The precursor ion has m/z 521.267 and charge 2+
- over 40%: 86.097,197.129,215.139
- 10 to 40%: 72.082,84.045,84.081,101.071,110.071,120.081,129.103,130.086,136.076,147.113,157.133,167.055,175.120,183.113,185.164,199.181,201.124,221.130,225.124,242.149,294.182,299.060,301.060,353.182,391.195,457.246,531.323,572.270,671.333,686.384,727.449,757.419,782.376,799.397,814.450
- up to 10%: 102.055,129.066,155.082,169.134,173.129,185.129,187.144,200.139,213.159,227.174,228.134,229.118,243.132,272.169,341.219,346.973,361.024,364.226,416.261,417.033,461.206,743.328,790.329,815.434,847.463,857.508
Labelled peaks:
72.08: imm(V)
84.05: imm(E-H2O)
84.08: imm(K-NH3)
86.10: imm(L/I)
101.07: imm(Q)
102.06: a1
120.08: imm(F)
129.10: y1-H2O
130.09: y1-NH3
136.08: imm(Y)
147.11: y1
200.14: int QV-CO
215.14: a2
225.12: b2-H2O
228.13: int QV
242.15: int LQ
243.13: b2
294.18: y2
341.22: int LQV
353.18: b3-H2O
391.20: y6-H2O²⁺
457.25: y3
572.27: y4
671.33: y5
782.38: y6-NH3
799.40: y6
Best candidate: ELQVDYFK (confident, 99%)
Chemical formula: C49H72N10O15
Bonds covered: 6 of 7
Protein: asparagine--tRNA ligase (SMACR_02218, A0A8S8ZUV0)
Organism: Sordaria macrospora
Measured neutral mass: 1040.519 Da
Residues whose order the peaks leave open: E1-L2

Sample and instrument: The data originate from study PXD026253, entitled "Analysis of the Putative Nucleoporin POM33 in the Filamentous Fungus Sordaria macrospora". In terms of species, the sample is from Sordaria macrospora. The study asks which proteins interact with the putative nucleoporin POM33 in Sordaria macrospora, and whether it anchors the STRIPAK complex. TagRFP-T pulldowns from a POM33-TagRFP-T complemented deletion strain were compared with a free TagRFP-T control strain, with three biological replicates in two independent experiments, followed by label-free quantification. Conditions of this sample: material: mycelium; medium: biomalt maize medium (BMM), liquid; time: 3 days growth; extract: anti-TagRFP-T pulldown, in-gel tryptic digest. For digestion, trypsin was used. These spectra were measured on Q Exactive HF. Note that fragments of known charge are reported as if singly charged.